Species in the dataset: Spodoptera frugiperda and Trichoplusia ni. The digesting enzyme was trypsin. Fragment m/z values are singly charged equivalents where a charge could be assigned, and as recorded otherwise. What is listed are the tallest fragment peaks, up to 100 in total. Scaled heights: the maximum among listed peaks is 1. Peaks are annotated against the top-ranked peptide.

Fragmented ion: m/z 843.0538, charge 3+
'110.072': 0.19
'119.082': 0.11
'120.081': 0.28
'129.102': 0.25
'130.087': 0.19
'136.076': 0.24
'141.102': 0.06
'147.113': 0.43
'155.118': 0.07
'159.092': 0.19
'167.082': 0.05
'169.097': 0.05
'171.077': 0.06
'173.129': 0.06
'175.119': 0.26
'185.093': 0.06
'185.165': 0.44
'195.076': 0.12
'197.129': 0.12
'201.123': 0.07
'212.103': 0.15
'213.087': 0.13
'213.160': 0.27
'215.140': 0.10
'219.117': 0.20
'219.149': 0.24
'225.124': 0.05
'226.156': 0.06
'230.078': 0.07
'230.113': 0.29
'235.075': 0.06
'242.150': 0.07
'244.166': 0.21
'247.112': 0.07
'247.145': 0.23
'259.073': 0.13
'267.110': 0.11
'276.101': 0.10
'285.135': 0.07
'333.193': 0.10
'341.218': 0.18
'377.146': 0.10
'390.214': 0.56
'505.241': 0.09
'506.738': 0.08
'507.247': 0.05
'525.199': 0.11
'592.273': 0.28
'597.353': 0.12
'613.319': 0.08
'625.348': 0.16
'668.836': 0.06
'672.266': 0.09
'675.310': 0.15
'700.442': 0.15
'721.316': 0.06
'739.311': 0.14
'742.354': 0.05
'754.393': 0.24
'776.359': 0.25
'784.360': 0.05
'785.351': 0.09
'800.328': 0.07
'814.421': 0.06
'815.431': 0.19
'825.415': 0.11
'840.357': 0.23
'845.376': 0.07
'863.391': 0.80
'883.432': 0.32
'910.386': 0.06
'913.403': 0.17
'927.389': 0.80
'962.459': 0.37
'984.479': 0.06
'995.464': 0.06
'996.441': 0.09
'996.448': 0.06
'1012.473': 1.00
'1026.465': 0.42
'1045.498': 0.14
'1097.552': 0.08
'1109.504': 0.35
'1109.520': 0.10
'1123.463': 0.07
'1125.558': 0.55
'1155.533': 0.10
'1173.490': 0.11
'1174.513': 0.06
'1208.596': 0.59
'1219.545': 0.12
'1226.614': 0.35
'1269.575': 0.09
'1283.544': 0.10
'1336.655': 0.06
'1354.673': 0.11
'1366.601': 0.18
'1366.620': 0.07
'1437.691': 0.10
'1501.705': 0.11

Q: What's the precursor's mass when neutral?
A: 2526.140 Da = 3 × (m/z − 1.00728).

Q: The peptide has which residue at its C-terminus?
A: Lysine (K).

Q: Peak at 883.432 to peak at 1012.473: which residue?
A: The match is glutamate (E): gap 129.041, residue mass 129.043.

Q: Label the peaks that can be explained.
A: 147.113 -> y1 +K, 333.193 -> y2 +W, 390.214 -> y3 +G, 505.241 -> y4 +D, 592.273 -> y5 +S, 739.311 -> y6 +M[Oxidation], 840.357 -> y7 +T, 927.389 -> y8 +S, 1026.465 -> y9 +V, 1173.490 -> y10 +M[Oxidation], 213.160 -> b2 +VL, 341.218 -> b3 +Q, 625.348 -> b5 +FH, 754.393 -> b6 +E, 883.432 -> b7 +E, 1012.473 -> b8 +E, 506.738 -> b8^2, 1125.558 -> b9 +L, 1226.614 -> b10 +T, 1354.673 -> b11 +Q, 1501.705 -> b12 +M[Oxidation], 129.102 -> y1-H2O, 130.087 -> y1-NH3, 675.310 -> y6-CH4SO, 776.359 -> y7-CH4SO, 863.391 -> y8-CH4SO, 962.459 -> y9-CH4SO, 1283.544 -> y11-H2O, 1208.596 -> b10-H2O, 1336.655 -> b11-H2O, 668.836 -> b11-H2O^2, 742.354 -> b12-H2O^2, 185.165 -> a2, 597.353 -> a5, 984.479 -> a8, 197.129 -> int(LT-H2O), 212.103 -> int(TQ-H2O), 215.140 -> int(LT), 219.117 -> int(M[Oxidation]V-CO), 230.113 -> int(TQ), 235.075 -> int(M[Oxidation]S), 242.150 -> int(LQ), 247.112 -> int(M[Oxidation]V), 267.110 -> int(HE), 276.101 -> int(QM[Oxidation]), 285.135 -> int(FH), 377.146 -> int(TQM[Oxidation]), 110.072 -> imm H, 120.081 -> imm F, 159.092 -> imm W

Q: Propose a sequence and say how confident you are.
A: VLQFHEEELTQM[Oxidation]VSTM[Oxidation]SDGWK
Est. probability: 99%
Competing matches: none